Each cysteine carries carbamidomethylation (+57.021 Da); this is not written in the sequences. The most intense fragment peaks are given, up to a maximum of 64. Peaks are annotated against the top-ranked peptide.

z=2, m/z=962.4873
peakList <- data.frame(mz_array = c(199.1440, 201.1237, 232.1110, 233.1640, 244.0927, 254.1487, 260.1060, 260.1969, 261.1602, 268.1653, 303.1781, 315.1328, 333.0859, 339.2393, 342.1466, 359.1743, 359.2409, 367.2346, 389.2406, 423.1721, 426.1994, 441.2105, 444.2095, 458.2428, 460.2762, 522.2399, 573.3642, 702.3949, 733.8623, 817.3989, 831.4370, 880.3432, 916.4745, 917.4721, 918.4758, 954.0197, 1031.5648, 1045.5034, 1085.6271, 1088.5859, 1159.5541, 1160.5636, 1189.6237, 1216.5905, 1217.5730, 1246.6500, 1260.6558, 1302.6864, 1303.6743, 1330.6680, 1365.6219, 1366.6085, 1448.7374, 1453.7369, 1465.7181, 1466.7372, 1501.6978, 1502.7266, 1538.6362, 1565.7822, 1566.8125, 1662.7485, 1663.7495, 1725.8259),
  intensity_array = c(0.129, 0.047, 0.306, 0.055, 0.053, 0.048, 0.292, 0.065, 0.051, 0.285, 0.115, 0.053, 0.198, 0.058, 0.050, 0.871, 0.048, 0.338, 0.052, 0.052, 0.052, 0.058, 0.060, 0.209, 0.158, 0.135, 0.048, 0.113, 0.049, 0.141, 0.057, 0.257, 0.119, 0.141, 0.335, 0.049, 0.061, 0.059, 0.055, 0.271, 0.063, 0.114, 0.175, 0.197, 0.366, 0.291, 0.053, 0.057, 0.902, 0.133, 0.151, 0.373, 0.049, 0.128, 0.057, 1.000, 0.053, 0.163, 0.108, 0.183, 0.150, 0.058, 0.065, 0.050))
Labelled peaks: [(199.1440, "b2"), (201.1237, "int(IS)"), (232.1110, "int(VC-CO)"), (260.1060, "int(VC)"), (260.1969, "y2"), (359.1743, "b3"), (389.2406, "y3"), (423.1721, "int(CVY)"), (458.2428, "b4"), (460.2762, "y4"), (522.2399, "int(VCVY)"), (573.3642, "y5"), (702.3949, "y6"), (733.8623, "y14++"), (831.4370, "y7"), (918.4758, "y8"), (1031.5648, "y9"), (1088.5859, "y10"), (1189.6237, "y11"), (1246.6500, "y12"), (1303.6743, "y13"), (1448.7374, "y14-H2O"), (1466.7372, "y14"), (1565.7822, "y15"), (1725.8259, "y16")]
Best candidate: VVCVYGGTGISEQ[+0.9840]IAELK
How sure: very high
Error: -3.1 ppm

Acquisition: The sample originates from Homo sapiens. Conditions of this sample: run type: fraction series; material: cell lysate tryptic digest; method: 2D SCX-RP UHPLC-MS/MS, long gradients; fraction: SCX 10 mM salt step. Cleaved with trypsin. Fragmentation type: HCD.